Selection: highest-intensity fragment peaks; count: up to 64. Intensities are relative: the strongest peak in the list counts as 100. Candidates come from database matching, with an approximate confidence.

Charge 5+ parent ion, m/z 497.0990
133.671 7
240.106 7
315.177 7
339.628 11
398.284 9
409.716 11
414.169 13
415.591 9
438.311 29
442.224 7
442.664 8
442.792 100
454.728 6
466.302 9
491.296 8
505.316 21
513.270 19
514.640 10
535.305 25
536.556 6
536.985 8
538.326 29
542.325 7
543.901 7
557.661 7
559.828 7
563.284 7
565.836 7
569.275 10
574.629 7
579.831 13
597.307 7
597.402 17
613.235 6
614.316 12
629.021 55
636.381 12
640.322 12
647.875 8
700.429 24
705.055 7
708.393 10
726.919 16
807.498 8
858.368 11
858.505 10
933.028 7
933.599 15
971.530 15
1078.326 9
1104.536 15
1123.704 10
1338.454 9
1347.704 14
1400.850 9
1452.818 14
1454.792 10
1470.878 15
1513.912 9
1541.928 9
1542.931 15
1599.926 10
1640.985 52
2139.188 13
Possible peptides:
1. GREAVTFLRKIKAAVEDPRVLL (confidence 0.90)
Calculated mass: 2480.4591 Da | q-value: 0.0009 | Protein: Dihydrolipoyllysine-residue succinyltransferase component of 2-oxoglutarate dehydrogenase complex, mitochondrial (Dlst, Q9D2G2) | Protein positions: 430-451 | Taxon: Mus musculus | Neutral mass: 2480.459 Da
Peak assignments: 597.402 (y5); 513.270 (b5); 614.316 (b6); 579.831 (b10²⁺); 636.381 (b11²⁺); 700.429 (b12²⁺); 1470.878 (b13); 1541.928 (b14); 514.640 (b14³⁺); 1640.985 (b15); 629.021 (b17³⁺); 597.307 (b6-NH3); 315.177 (a3); 1513.912 (a14); 398.284 (int LRK); 1542.931 (b14 M+1)

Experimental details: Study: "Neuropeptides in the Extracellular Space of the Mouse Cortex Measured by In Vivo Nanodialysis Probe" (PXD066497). The sample was taken from Mus musculus. Neuropeptides in the extracellular space of mouse primary somatosensory cortex were sampled in vivo with a membrane-free silicon nanodialysis probe and analysed by LC-MS (DDA-PASEF discovery, PRM-PASEF targeted). Somatosensory cortex tissue extracts were analysed by DDA to build a spectral library and to compare peptides with local mRNA expression. Note that the peptides were measured with no protease digestion. Instrument of acquisition: timsTOF Pro.